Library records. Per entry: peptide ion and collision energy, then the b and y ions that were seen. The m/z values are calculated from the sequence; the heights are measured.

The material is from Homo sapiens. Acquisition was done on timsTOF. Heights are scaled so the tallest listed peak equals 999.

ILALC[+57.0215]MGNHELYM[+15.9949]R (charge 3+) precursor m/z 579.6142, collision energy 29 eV
  227.18 = 285 <b2>
  298.21 = 220 <b3>
  322.15 = 318 <y2>
  432.71 = 236 <y6^2>
  485.22 = 201 <y3>
  489.73 = 367 <y7^2>
  518.24 = 133 <y8^2>
  583.76 = 396 <y9^2>
  598.30 = 176 <y4>
  663.77 = 581 <y10^2>
  702.37 = 250 <b6>
  720.32 = 426 <y11^2>
  727.34 = 356 <y5>
  755.83 = 999 <y12^2>
  781.86 = 193 <b13^2>
  812.38 = 263 <y13^2>
  864.40 = 163 <y6>
  978.45 = 198 <y7>
  1035.47 = 168 <y8>
  1166.51 = 106 <y9>
  1326.54 = 130 <y10>

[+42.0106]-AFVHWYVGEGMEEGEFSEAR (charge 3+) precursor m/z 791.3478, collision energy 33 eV
  246.16 = 206 <y2>
  261.12 = 342 <b2>
  360.19 = 185 <b3>
  369.67 = 245 <y6^2>
  375.20 = 274 <y3>
  423.70 = 436 <b6^2>
  462.23 = 399 <y4>
  462.71 = 511 <y8^2>
  473.23 = 201 <b7^2>
  497.25 = 102 <b4>
  501.75 = 292 <b8^2>
  527.23 = 279 <y9^2>
  566.27 = 284 <b9^2>
  592.75 = 104 <y10^2>
  594.78 = 704 <b10^2>
  609.30 = 999 <y5>
  621.26 = 378 <y11^2>
  660.30 = 300 <b11^2>
  683.33 = 326 <b5>
  714.29 = 297 <y13^2>
  724.82 = 261 <b12^2>
  738.34 = 464 <y6>
  763.83 = 230 <y14^2>
  789.34 = 175 <b13^2>
  795.36 = 970 <y7>
  817.85 = 316 <b14^2>
  845.36 = 177 <y15^2>
  846.39 = 274 <b6>
  882.37 = 472 <b15^2>
  924.41 = 376 <y8>
  945.46 = 415 <b7>
  955.91 = 146 <b16^2>
  999.42 = 248 <b17^2>
  1002.48 = 321 <b8>
  1053.45 = 514 <y9>
  1056.46 = 162 <y18^2>
  1131.53 = 240 <b9>
  1184.49 = 154 <y10>
  1188.55 = 459 <b10>
  1241.51 = 123 <y11>
  1319.59 = 143 <b11>
  1448.63 = 133 <b12>
  1577.67 = 89 <b13>

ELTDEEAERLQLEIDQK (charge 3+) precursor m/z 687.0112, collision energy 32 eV
  243.13 = 614 <b2>
  275.17 = 478 <y2>
  344.18 = 699 <b3>
  390.20 = 728 <y3>
  503.28 = 714 <y4>
  571.83 = 999 <y9^2>
  588.25 = 442 <b5>
  632.33 = 542 <y5>
  636.35 = 250 <y10^2>
  671.87 = 585 <y11^2>
  736.39 = 778 <y12^2>
  745.41 = 243 <y6>
  788.33 = 492 <b7>
  800.91 = 792 <y13^2>
  858.43 = 592 <y14^2>
  873.47 = 464 <y7>
  908.95 = 999 <y15^2>
  917.37 = 564 <b8>
  956.96 = 492 <b16^2>
  986.55 = 221 <y8>
  1142.65 = 435 <y9>
  1314.62 = 321 <b11>

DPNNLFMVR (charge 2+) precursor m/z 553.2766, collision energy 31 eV
  274.19 = 210 <y2>
  327.13 = 196 <b3>
  405.23 = 765 <y3>
  441.17 = 467 <b4>
  552.30 = 999 <y4>
  554.26 = 476 <b5>
  665.38 = 280 <y5>
  701.33 = 154 <b6>
  779.42 = 803 <y6>
  832.37 = 341 <b7>
  893.47 = 733 <y7>

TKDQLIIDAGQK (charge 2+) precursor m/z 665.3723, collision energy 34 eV
  332.19 = 868 <y3>
  403.23 = 494 <y4>
  518.26 = 706 <y5>
  586.32 = 726 <b5>
  631.34 = 999 <y6>
  699.40 = 424 <b6>
  744.43 = 646 <y7>
  985.57 = 939 <y9>
  1100.59 = 414 <y10>

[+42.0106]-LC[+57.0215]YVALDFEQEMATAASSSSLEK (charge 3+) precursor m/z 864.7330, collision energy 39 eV
  276.16 = 87 <y2>
  316.13 = 208 <b2>
  389.24 = 50 <y3>
  404.71 = 45 <y8^2>
  440.22 = 95 <y9^2>
  476.27 = 87 <y4>
  479.20 = 583 <b3>
  490.75 = 88 <y10^2>
  526.27 = 59 <y11^2>
  563.30 = 345 <y5>
  578.26 = 622 <b4>
  591.79 = 57 <y12^2>
  649.30 = 432 <b5>
  650.34 = 155 <y6>
  656.31 = 81 <y13^2>
  720.34 = 133 <y14^2>
  737.37 = 737 <y7>
  762.39 = 486 <b6>
  784.86 = 91 <y15^2>
  808.40 = 999 <y8>
  858.39 = 32 <y16^2>
  877.41 = 474 <b7>
  879.44 = 370 <y9>
  972.45 = 50 <y18^2>
  980.49 = 700 <y10>
  1007.97 = 83 <y19^2>
  1024.48 = 87 <b8>
  1051.53 = 434 <y11>
  1057.50 = 74 <y20^2>
  1139.03 = 53 <y21^2>
  1153.52 = 135 <b9>
  1182.57 = 267 <y12>
  1281.58 = 121 <b10>
  1311.61 = 44 <y13>
  1410.62 = 52 <b11>
  1439.67 = 34 <y14>
  1541.67 = 23 <b12>
  1568.71 = 44 <y15>

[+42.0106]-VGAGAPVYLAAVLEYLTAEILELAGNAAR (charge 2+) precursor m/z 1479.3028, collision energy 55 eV
  398.20 = 835 <b5>
  431.24 = 306 <y4>
  488.26 = 999 <y5>
  559.29 = 364 <y6>
  594.32 = 229 <b7>
  672.38 = 464 <y7>
  757.39 = 494 <b8>
  801.42 = 359 <y8>
  870.47 = 259 <b9>
  914.51 = 212 <y9>
  941.51 = 552 <b10>
  1012.55 = 335 <b11>
  1027.59 = 458 <y10>
  1111.61 = 423 <b12>
  1156.63 = 382 <y11>
  1224.70 = 270 <b13>
  1227.67 = 382 <y12>
  1328.72 = 217 <y13>
  1353.74 = 147 <b14>
  1441.80 = 165 <y14>
  1604.86 = 376 <y15>
  1629.89 = 165 <b16>

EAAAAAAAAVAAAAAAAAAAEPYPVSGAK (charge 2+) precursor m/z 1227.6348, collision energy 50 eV
  343.16 = 823 <b4>
  362.20 = 582 <y4>
  485.24 = 966 <b6>
  556.27 = 878 <b7>
  558.32 = 790 <y6>
  627.31 = 801 <b8>
  698.35 = 724 <b9>
  797.42 = 362 <b10>
  818.44 = 582 <y8>
  868.45 = 274 <b11>
  939.49 = 999 <b12>
  947.48 = 758 <y9>
  1010.53 = 724 <b13>
  1018.52 = 538 <y10>
  1081.56 = 988 <b14>
  1089.56 = 790 <y11>
  1152.60 = 461 <b15>
  1160.59 = 582 <y12>
  1223.64 = 582 <b16>
  1231.63 = 659 <y13>
  1294.68 = 428 <b17>
  1302.67 = 362 <y14>
  1365.71 = 417 <b18>
  1373.71 = 384 <y15>
  1436.75 = 362 <b19>
  1444.74 = 274 <y16>
  1636.83 = 384 <b21>